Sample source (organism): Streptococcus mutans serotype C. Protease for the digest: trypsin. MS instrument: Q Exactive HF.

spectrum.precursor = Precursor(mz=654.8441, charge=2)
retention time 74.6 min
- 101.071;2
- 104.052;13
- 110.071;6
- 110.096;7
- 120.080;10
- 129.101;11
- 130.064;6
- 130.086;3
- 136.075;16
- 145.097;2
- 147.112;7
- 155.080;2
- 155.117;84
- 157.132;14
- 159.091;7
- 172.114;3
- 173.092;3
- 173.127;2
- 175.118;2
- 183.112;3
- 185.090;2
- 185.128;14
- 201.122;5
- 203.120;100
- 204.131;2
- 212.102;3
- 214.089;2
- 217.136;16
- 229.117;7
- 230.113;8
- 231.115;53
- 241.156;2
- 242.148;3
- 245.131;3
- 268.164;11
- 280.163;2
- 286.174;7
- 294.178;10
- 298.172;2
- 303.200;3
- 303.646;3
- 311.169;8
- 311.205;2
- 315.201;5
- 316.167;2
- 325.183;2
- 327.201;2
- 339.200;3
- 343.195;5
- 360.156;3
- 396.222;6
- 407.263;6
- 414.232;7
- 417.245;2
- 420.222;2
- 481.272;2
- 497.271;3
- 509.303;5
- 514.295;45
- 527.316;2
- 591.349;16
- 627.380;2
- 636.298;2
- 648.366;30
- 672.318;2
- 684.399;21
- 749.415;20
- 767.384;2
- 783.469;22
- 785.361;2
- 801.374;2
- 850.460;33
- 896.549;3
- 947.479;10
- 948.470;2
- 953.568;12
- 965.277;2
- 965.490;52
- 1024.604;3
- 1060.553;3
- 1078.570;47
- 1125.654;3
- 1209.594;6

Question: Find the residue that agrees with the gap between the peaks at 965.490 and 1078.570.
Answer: The peaks are 113.080 apart, matching leucine or isoleucine (L/I) with residue mass 113.084.

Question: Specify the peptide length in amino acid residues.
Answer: Residues: 12.

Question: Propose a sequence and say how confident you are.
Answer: VMIDTTGPSLFK 0.99

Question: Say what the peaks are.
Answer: 104.052 (imm M) | 120.080 (imm F) | 129.101 (y1-H2O) | 130.086 (y1-NH3) | 147.112 (y1) | 155.080 (internal GP) | 173.127 (internal SL-CO) | 183.112 (internal SL-H2O) | 185.090 (internal PS) | 201.122 (internal SL) | 203.120 (a2) | 217.136 (internal MI-CO) | 229.117 (internal ID) | 231.115 (b2) | 245.131 (internal MI) | 280.163 (internal PSL-H2O) | 294.178 (y2) | 298.172 (internal PSL) | 360.156 (internal MID) | 407.263 (y3) | 591.349 (y5) | 648.366 (y6) | 749.415 (y7) | 850.460 (y8) | 947.479 (y9-H2O) | 948.470 (y9-NH3) | 965.490 (y9) | 1060.553 (y10-H2O) | 1078.570 (y10)

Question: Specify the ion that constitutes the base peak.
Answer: Peak m/z 203.120 -> a2: the first 2 residues (VM), charge 1+, minus CO.

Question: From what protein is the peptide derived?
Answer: Class I SAM-dependent RNA methyltransferase (IGS65_005550, A0AAX1K0U0), residues 155 to 166.

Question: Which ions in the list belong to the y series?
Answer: y1, y2, y3, y5, y6, y7, y8, y9 and y10.

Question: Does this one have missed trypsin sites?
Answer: Missed sites: 0.